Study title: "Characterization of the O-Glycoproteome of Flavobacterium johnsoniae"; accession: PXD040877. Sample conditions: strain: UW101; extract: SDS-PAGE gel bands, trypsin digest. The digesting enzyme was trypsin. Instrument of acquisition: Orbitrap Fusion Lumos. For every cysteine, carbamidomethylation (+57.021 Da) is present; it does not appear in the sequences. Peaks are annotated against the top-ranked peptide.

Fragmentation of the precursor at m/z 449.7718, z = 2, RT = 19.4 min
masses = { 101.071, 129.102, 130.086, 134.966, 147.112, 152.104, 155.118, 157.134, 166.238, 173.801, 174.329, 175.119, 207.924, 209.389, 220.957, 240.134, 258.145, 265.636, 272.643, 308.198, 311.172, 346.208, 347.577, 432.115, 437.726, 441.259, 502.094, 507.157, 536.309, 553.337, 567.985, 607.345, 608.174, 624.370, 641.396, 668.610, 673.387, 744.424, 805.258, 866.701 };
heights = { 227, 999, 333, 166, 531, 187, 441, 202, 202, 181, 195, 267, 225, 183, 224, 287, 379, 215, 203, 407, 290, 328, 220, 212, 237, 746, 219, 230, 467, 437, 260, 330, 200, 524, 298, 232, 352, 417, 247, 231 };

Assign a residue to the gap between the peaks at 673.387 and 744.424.
For a gap of 71.037, the match is alanine (A), with residue mass 71.037.

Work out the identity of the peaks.
y1-H2O (129.102), prec-NH3++ (441.259), y1 (147.112), b6 (624.370), b5-NH3 (536.309), b1 (155.118), b5 (553.337), y7 (744.424), b3-NH3 (308.198), y2-NH3 (258.145), y6 (673.387), y1-NH3 (130.086), b6-NH3 (607.345), y3 (346.208), Q immonium (101.071)

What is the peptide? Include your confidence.
[Delta:H(2)C(2)]-KAVIDAQK
Match confidence: good, 90%
Other contenders: none found